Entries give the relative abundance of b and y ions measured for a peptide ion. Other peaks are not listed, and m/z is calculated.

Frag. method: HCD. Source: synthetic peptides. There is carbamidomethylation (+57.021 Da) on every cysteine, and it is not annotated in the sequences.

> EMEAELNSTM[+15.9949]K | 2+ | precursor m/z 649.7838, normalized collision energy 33
(147.113,445) = y1; (261.090,491) = b2
(294.148,352) = y2; (390.133,157) = b3
(395.196,301) = y3; (461.170,62) = b4
(482.228,493) = y4; (596.271,766) = y5
(709.355,1000) = y6; (838.398,857) = y7
(909.435,816) = y8; (1038.477,622) = y9

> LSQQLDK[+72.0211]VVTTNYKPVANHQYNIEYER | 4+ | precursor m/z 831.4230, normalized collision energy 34
(175.119,587) = y1; (201.123,372) = b2
(329.182,164) = b3; (457.241,263) = b4
(467.225,338) = y3; (570.325,80) = b5
(596.267,260) = y4; (626.291,113) = y9^2+
(683.313,70) = y10^2+; (685.352,117) = b6
(709.352,163) = y5; (718.831,160) = y11^2+
(747.363,143) = y18^3+; (768.365,109) = y12^2+
(780.385,96) = y19^3+; (813.408,156) = y20^3+
(816.892,941) = y13^2+; (823.394,422) = y6
(880.939,316) = y14^2+; (956.151,74) = y23^3+
(962.471,233) = y15^2+; (986.458,874) = y7
(1019.492,249) = y16^2+; (1070.016,502) = y17^2+
(1070.534,397) = y26^3+; (1114.516,502) = y8
(1120.540,874) = y18^2+; (1170.074,861) = y19^2+
(1219.609,515) = y20^2+; (1251.575,183) = y9
(1285.700,268) = b11; (1365.618,218) = y10
(1377.180,149) = y22^2+; (1436.655,194) = y11
(1632.776,1000) = y13

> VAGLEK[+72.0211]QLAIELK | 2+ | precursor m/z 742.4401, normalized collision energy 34
(147.113,437) = y1; (171.113,622) = b2
(228.134,1000) = b3; (260.197,558) = y2
(341.218,104) = b4; (389.239,465) = y3
(470.261,45) = b5; (502.324,495) = y4
(507.813,63) = y8^2+; (573.361,586) = y5
(670.377,88) = b6; (686.445,596) = y6
(798.436,41) = b7; (814.503,584) = y7
(911.520,79) = b8; (982.557,64) = b9
(1014.619,874) = y8; (1143.662,961) = y9
(1256.746,122) = y10; (1313.767,401) = y11
(1384.805,98) = y12

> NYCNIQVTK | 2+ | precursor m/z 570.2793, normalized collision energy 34
(147.113,236) = y1; (248.160,394) = y2
(278.114,188) = b2; (347.229,279) = y3
(431.726,33) = y7^2+; (438.144,156) = b3
(475.287,301) = y4; (513.258,63) = y8^2+
(552.187,26) = b4; (588.372,187) = y5
(665.271,51) = b5; (702.414,468) = y6
(862.445,1000) = y7; (1025.508,59) = y8

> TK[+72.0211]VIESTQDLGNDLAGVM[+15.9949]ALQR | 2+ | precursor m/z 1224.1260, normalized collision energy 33
(175.119,246) = y1; (302.171,972) = b2
(303.178,285) = y2; (401.239,1000) = b3
(416.262,94) = y3; (487.299,158) = y4
(514.324,146) = b4; (634.334,176) = y5
(643.366,53) = b5; (790.424,233) = y7
(861.461,164) = y8; (974.545,104) = y9
(1260.636,148) = y12; (1373.721,65) = y13
(1488.748,58) = y14

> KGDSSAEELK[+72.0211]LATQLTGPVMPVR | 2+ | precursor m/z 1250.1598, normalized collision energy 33
(175.119,324) = y1; (186.124,37) = b2
(301.151,147) = b3; (371.240,326) = y3
(388.183,48) = b4; (475.215,64) = b5
(502.281,158) = y4; (546.252,128) = b6
(675.294,223) = b7; (698.402,160) = y6
(755.423,373) = y7; (804.337,281) = b8
(856.471,334) = y8; (917.421,287) = b9
(969.555,306) = y9; (1097.614,261) = y10
(1117.537,377) = b10; (1198.661,553) = y11
(1230.621,259) = b11; (1269.698,1000) = y12
(1301.658,173) = b12; (1382.782,876) = y13
(1402.706,51) = b13; (1530.765,56) = b14
(1582.899,653) = y14; (1643.849,49) = b15
(1695.983,272) = y15; (1744.896,47) = b16
(1825.025,197) = y16; (1954.068,94) = y17

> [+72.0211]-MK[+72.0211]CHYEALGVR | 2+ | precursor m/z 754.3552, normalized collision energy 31
(175.119,717) = y1; (204.069,133) = b1
(274.187,103) = y2; (331.209,258) = y3
(404.185,762) = b2; (444.293,157) = y4
(472.751,394) = y8^2+; (515.330,383) = y5
(644.373,591) = y6; (667.299,60) = b10^2+
(807.436,1000) = y7; (864.338,8) = b5
(944.495,872) = y8; (993.380,13) = b6
(1104.526,49) = y9; (1234.523,44) = b9

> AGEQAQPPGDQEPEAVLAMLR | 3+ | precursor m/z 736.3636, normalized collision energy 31
(129.066,58) = b2; (175.119,134) = y1
(258.108,286) = b3; (288.203,33) = y2
(386.167,88) = b4; (457.204,171) = b5
(490.281,201) = y4; (500.286,133) = y9^2+
(585.263,273) = b6; (603.365,130) = y5
(702.433,146) = y6; (773.470,249) = y7
(779.368,37) = b8; (811.914,1000) = y15^2+
(902.513,35) = y8; (951.417,40) = b10
(999.566,406) = y9; (1068.523,14) = y20^2+
(1208.518,28) = b12

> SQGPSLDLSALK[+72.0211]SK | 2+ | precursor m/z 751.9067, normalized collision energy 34
(147.113,511) = y1; (216.098,339) = b2
(234.145,256) = y2; (273.119,250) = b3
(434.261,381) = y3; (547.345,239) = y4
(615.851,259) = y11^2+; (618.382,262) = y5
(705.414,562) = y6; (818.498,341) = y7
(933.525,1000) = y8; (1046.609,322) = y9
(1133.641,301) = y10; (1230.694,247) = y11
(1287.715,589) = y12

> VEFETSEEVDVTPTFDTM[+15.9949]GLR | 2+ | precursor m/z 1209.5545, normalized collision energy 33
(175.119,337) = y1; (229.118,737) = b2
(288.203,94) = y2; (345.224,160) = y3
(376.187,301) = b3; (492.260,49) = y4
(505.229,135) = b4; (593.308,331) = y5
(606.277,107) = b5; (708.334,120) = y6
(822.352,219) = b7; (951.394,138) = b8
(956.451,69) = y8; (1053.503,1000) = y9
(1154.551,729) = y10; (1253.620,267) = y11
(1368.646,374) = y12; (1467.715,213) = y13
(1596.757,146) = y14

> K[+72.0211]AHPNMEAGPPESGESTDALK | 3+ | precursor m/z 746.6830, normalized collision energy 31
(147.113,311) = y1; (260.197,134) = y2
(331.234,35) = y3; (376.181,14) = b6^2+
(409.219,162) = b3; (440.703,163) = b7^2+
(476.221,80) = b8^2+; (504.732,100) = b9^2+
(567.270,86) = y11^2+; (615.796,648) = y12^2+
(620.315,39) = b5; (634.341,45) = y6
(644.307,34) = y13^2+; (744.347,9) = y15^2+
(751.356,95) = b6; (763.383,79) = y7
(820.405,81) = y8; (880.398,250) = b7
(907.437,193) = y9; (915.415,30) = y18^2+
(951.435,187) = b8; (954.407,20) = b18^2+
(1008.457,1000) = b9; (1019.463,42) = y20^2+
(1036.479,84) = y10; (1133.532,520) = y11
(1202.562,21) = b11; (1230.585,46) = y12
(1287.606,37) = y13; (1418.637,19) = b13

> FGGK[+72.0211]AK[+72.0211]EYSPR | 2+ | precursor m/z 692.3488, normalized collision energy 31
(175.119,1000) = y1; (205.097,70) = b2
(262.119,24) = b3; (272.172,183) = y2
(359.204,77) = y3; (462.235,55) = b4
(522.267,95) = y4; (561.793,5) = y8^2+
(651.310,143) = y5; (733.388,35) = b6
(851.426,114) = y6; (922.463,234) = y7
(1122.579,12) = y8; (1179.600,42) = y9
(1236.622,35) = y10

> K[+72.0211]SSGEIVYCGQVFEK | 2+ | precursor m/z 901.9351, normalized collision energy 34
(147.113,464) = y1; (276.155,289) = y2
(288.155,1000) = b2; (375.187,665) = b3
(423.224,987) = y3; (522.292,647) = y4
(561.251,547) = b5; (650.351,200) = y5
(674.336,308) = b6; (707.372,965) = y6
(1428.683,134) = y12